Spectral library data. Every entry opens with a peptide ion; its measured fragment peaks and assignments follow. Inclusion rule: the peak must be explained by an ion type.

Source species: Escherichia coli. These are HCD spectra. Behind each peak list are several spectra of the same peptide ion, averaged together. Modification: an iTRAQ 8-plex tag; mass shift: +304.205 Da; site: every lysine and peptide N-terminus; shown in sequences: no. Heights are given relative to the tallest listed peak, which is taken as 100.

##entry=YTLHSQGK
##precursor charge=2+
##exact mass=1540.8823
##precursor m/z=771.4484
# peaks
picco 1074.622: 30 = y7, picco 973.575: 20 = y6, picco 860.489: 55 = y5,
picco 819.470: 34 = b4, picco 791.473: 25 = a4, picco 723.429: 68 = y4,
picco 682.407: 57 = b3, picco 664.397: 22 = b3-H2O, picco 636.398: 24 = y3,
picco 569.322: 54 = b2, picco 551.313: 39 = b2-H2O, picco 508.338: 45 = y2,
picco 468.274: 100 = b1, picco 451.317: 25 = y1, picco 440.280: 34 = a1,
picco 305.210: 49 = whole tag, picco 110.072: 77 = imm(H)
Certainty: 99%